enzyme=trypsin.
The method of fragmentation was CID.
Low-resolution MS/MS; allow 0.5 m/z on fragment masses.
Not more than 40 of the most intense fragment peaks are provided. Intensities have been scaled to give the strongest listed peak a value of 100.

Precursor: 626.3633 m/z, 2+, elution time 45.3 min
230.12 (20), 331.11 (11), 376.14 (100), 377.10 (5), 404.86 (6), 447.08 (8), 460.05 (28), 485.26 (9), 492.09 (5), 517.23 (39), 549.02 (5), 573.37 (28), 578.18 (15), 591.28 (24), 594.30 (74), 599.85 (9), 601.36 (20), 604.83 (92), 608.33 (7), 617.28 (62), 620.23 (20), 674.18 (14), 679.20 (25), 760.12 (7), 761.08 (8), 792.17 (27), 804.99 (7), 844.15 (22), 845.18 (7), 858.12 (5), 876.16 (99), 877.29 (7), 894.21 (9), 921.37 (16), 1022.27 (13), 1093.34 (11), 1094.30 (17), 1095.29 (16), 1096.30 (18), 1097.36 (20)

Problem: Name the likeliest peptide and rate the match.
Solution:
* [TMT6plex]-TELTSDK[TMT6plex] (0.99)

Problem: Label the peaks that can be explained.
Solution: {"376.14": "y1", "578.18": "y3", "679.20": "y4", "792.17": "y5", "921.37": "y6", "331.11": "b1", "460.05": "b2", "573.37": "b3", "674.18": "b4", "761.08": "b5", "876.16": "b6", "858.12": "b6-H2O", "617.28": "precursor-H2O++", "377.10": "y1 isotope", "877.29": "b6 isotope"}

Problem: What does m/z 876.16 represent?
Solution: m/z 876.16: b6, the first 6 residues (TELTSD), charge 1+.

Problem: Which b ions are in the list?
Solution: b1, b2, b3, b4, b5 and b6.

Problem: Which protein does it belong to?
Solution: Syndecan-2 (Sdc2, P43407), residues 22 to 28.

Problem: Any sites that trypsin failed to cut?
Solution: None present.